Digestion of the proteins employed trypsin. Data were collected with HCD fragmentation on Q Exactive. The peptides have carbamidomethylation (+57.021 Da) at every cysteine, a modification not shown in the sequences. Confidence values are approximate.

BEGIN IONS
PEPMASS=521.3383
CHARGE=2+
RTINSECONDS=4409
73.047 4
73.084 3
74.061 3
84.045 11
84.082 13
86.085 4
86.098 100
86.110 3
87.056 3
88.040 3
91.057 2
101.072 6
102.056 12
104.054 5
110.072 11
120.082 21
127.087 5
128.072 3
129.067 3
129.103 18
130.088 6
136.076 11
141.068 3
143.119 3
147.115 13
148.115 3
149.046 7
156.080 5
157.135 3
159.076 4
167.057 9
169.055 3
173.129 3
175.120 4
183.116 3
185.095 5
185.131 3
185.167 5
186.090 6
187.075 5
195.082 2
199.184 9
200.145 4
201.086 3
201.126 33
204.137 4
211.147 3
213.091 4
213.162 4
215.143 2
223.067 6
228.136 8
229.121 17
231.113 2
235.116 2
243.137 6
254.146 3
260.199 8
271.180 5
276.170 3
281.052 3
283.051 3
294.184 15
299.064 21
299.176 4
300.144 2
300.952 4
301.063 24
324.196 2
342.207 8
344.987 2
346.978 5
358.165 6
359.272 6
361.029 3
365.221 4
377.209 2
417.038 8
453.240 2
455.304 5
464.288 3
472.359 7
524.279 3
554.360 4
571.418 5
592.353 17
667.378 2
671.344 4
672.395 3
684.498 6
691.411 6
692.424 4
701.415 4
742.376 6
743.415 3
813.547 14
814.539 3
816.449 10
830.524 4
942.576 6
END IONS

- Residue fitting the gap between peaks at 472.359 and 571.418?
  For a gap of 99.059, the match is valine (V), with residue mass 99.068.

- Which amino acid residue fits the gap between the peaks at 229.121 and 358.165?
  The peaks are 129.044 apart, matching glutamate (E) with residue mass 129.043.

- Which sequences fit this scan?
  1. VEELVIVLK - 0.99

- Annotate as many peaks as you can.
    147.115 y1
  260.199 y2
  359.272 y3
  472.359 y4
  571.418 y5
  684.498 y6
  813.547 y7
  942.576 y8
  229.121 b2
  358.165 b3
  129.103 y1-H2O
  130.088 y1-NH3
  453.240 b4-H2O
  201.126 a2
  324.196 int(ELV-H2O)
  342.207 int(ELV)
  84.045 imm(E-H2O)
  84.082 imm(K-NH3)
  86.098 imm(L/I)
  102.056 imm(E)